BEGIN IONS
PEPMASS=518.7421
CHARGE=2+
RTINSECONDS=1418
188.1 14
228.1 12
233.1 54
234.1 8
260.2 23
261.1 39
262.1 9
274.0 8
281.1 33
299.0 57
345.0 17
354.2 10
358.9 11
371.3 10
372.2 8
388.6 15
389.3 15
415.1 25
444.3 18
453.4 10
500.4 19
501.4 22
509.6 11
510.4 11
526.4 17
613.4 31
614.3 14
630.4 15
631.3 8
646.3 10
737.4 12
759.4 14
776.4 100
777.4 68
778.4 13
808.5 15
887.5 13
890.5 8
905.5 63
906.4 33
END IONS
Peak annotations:
a2: 233.1
y2: 260.2
b2: 261.1
y3-H2O: 371.3
y3: 389.3
y7^2: 453.4
y4: 526.4
y5: 613.4
y5 isotope: 614.3
b5-H2O: 630.4
b6-H2O: 759.4
y6: 776.4
y7-H2O: 887.5
b7: 890.5
y7: 905.5
y7 isotope: 906.4
Best hit: MEYSHEIK
Match confidence: 99%
Close rivals: none
Mods: none; Molecular formula: C45H69N11O15S; Calculated monoisotopic mass: 1035.4695 Da; Mass error: +0.1 ppm; Matched intensity: 51%; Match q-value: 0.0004; Order not shown by the fragments: none

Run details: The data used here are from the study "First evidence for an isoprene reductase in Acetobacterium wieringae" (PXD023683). Experimental condition: organism: enrichment culture (Acetobacterium wieringae and Comamonas sp.); material: cells; medium: H2/bicarbonate minimal medium; treatment: no isoprene; time: 10 days. Protein cleavage by trypsin. The measurements used Orbitrap Fusion Lumos as the mass spectrometer and HCD for fragmentation. Fragments were measured at unit resolution, so match them within 0.5 m/z.